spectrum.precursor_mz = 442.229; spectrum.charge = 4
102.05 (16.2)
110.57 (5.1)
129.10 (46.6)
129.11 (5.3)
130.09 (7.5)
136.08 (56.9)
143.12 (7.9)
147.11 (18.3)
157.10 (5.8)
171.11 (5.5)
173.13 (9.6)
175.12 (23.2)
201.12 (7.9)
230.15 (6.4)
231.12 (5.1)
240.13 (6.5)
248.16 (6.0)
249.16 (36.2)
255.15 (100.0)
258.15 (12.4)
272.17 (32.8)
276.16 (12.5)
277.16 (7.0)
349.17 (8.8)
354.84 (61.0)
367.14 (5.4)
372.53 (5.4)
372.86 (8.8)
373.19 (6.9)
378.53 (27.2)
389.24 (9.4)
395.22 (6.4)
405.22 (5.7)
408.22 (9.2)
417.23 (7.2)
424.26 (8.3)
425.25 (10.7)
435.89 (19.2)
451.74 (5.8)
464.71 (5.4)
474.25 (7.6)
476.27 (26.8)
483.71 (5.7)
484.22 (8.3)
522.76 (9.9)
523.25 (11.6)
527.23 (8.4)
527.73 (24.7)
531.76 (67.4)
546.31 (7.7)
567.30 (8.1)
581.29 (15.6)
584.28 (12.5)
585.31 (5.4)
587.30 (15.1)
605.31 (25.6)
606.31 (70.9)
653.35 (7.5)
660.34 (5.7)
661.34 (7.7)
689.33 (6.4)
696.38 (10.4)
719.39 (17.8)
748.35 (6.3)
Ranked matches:
1) RFTYKHNDVESLEK | 99%
Chemical formula: C78H120N22O25 | Theoretical neutral mass: 1764.8795 Da | Explained intensity: 44% | From protein: 8-amino-7-oxononanoate synthase (Celly_2722, F0RAH6) | Protein's organism: Cellulophaga lytica | Observed mass: 1764.887 Da | Order not shown by the fragments: R1-T3, Y4-K5, H6-N7
Marked peaks:
* 102.05 = imm. E
* 129.10 = y1-H2O
* 129.11 = a1
* 130.09 = y1-NH3
* 136.08 = imm. Y
* 147.11 = y1
* 258.15 = y2-H2O
* 276.16 = y2
* 354.84 = b8 3+
* 367.14 = int HND
* 389.24 = y3
* 405.22 = b3
* 408.22 = b6-H2O 2+
* 474.25 = b7 2+
* 476.27 = y4
* 522.76 = b8-H2O 2+
* 523.25 = b8-NH3 2+
* 531.76 = b8 2+
* 581.29 = b9 2+
* 587.30 = y5-H2O
* 605.31 = y5
* 689.33 = b11 2+
* 696.38 = b5

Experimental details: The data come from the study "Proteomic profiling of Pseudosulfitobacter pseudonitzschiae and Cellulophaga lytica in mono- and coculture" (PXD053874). The study covers Cellulophaga lytica and Pseudosulfitobacter pseudonitzschiae. Experimental condition: material: cells from agar colonies; medium: RMAR agar (1.2% agar). The digesting enzyme was trypsin. Run on Orbitrap Exploris 480, fragmented with HCD.